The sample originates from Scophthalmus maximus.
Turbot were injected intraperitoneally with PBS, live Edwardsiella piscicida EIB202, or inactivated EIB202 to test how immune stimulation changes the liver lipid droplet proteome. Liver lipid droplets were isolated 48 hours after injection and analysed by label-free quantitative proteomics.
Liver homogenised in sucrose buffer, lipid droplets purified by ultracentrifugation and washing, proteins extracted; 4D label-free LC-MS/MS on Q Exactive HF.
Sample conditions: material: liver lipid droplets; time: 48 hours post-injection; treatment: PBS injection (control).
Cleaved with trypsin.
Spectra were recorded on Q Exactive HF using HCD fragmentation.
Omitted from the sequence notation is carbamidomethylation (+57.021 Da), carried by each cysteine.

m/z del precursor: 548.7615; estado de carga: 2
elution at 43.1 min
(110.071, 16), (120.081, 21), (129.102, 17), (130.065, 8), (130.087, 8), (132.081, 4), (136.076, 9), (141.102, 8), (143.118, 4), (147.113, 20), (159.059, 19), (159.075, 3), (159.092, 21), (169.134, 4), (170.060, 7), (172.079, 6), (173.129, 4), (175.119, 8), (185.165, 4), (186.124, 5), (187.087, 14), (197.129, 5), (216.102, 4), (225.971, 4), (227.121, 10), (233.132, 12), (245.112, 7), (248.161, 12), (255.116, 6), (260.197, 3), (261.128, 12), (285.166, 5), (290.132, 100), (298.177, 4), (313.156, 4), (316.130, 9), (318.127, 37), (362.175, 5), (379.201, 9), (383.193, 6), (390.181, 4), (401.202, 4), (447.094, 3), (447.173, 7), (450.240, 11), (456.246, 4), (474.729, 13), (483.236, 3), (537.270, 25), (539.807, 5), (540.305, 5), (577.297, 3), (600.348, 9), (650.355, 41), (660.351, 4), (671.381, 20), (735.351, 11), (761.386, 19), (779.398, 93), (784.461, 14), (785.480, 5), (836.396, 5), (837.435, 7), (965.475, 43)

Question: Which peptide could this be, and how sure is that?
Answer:
1) MWELSAMTK (99%)

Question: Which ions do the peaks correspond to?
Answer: 129.102 y1-H2O | 130.087 y1-NH3 | 147.113 y1 | 159.075 int SA | 159.092 imm W | 248.161 y2 | 290.132 a2 | 316.130 int WE | 318.127 b2 | 362.175 y3-NH3 | 379.201 y3 | 401.202 int ELSA | 447.173 b3 | 450.240 y4 | 474.729 y8-NH3²⁺ | 483.236 y8²⁺ | 537.270 y5 | 650.355 y6 | 761.386 y7-H2O | 779.398 y7 | 965.475 y8

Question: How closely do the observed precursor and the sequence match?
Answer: Using the theoretical m/z of 548.7619, one obtains an error of -0.8 ppm.

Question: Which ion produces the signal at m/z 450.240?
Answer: The peak at m/z 450.240 is assigned to y4, which represents the last 4 residues (AMTK), charge 1+.

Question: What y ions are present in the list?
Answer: y1, y2, y3, y4, y5, y6, y7 and y8.

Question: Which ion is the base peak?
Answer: What appears at m/z 290.132 is a2, namely the first 2 residues (MW), charge 1+, minus CO.